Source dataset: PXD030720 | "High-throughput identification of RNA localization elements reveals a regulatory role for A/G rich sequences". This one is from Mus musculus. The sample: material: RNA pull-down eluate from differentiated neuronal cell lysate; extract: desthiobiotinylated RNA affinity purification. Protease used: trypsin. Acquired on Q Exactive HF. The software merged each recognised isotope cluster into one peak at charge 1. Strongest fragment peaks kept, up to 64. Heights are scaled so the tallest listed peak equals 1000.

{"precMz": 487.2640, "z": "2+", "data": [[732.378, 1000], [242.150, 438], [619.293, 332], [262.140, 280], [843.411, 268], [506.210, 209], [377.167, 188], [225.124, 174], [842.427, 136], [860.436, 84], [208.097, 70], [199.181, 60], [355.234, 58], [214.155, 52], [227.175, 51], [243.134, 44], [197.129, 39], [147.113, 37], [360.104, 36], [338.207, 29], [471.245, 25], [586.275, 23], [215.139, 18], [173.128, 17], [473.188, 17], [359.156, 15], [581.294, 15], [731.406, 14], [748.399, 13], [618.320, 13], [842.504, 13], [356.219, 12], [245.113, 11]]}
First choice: LQLLEDDK [99%]
PTMs: none
Protein: Poly [ADP-ribose] polymerase 1 (Parp1, P11103)
Position in protein: 571-578
Organism: Mus musculus
Observed mass: 972.513 Da
Peak labels: 147.11 = y1; 199.18 = int(LL-CO); 214.16 = a2; 215.14 = int(LE-CO); 225.12 = b2-NH3; 227.18 = int(LL); 242.15 = b2; 243.13 = int(LE); 245.11 = y2-NH3; 262.14 = y2; 338.21 = b3-NH3; 355.23 = b3; 356.22 = int(LLE); 359.16 = y3-H2O; 360.10 = int(EDD); 377.17 = y3; 471.25 = int(LLED); 473.19 = int(LEDD); 506.21 = y4; 619.29 = y5; 732.38 = y6; 842.43 = y7-H2O; 843.41 = y7-NH3; 860.44 = y7